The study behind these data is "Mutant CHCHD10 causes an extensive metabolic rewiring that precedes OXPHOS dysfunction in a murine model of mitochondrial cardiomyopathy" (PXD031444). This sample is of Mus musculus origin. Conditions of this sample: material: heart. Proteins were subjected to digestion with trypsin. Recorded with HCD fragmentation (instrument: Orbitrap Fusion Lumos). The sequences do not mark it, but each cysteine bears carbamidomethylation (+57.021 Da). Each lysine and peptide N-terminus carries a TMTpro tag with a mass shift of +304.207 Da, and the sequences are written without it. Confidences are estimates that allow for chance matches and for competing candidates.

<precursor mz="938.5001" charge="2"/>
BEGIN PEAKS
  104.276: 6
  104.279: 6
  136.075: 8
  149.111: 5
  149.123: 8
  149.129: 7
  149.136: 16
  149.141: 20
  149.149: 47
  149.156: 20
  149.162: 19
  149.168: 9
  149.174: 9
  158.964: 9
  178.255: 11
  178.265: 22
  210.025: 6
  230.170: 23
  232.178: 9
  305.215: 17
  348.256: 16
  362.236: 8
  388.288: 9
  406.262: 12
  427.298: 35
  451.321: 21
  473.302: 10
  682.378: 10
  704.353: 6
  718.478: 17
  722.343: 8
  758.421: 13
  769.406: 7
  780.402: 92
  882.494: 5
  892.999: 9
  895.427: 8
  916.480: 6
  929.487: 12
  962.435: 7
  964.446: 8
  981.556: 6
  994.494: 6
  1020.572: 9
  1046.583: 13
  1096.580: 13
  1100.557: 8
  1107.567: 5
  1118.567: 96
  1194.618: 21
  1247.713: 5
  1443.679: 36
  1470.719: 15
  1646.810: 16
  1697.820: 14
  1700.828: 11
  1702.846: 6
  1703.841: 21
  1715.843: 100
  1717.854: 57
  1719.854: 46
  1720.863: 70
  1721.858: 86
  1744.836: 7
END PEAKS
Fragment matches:
1118.567  b(7)
1194.618  y(7)
451.321  y(1)
305.215  intact tag
1470.719  y(9)
758.421  y(3)
929.487  prec-18(2+)
406.262  b(1)
682.378  b(3)
895.427  y(4)
1100.557  b(7)-18
769.406  b(4)
981.556  b(6)
994.494  y(5)
882.494  b(5)
1107.567  y(6)
Proposed sequence: TFESLVDFCK, carrying a sodium ion in place of a proton (+21.982 Da) at an undetermined site - 90%
Protein: Hydroxyacyl-coenzyme A dehydrogenase, mitochondrial (Hadh, Q61425)
Location: 193-202
Protein's organism: Mus musculus
Measured neutral mass: 1874.986 Da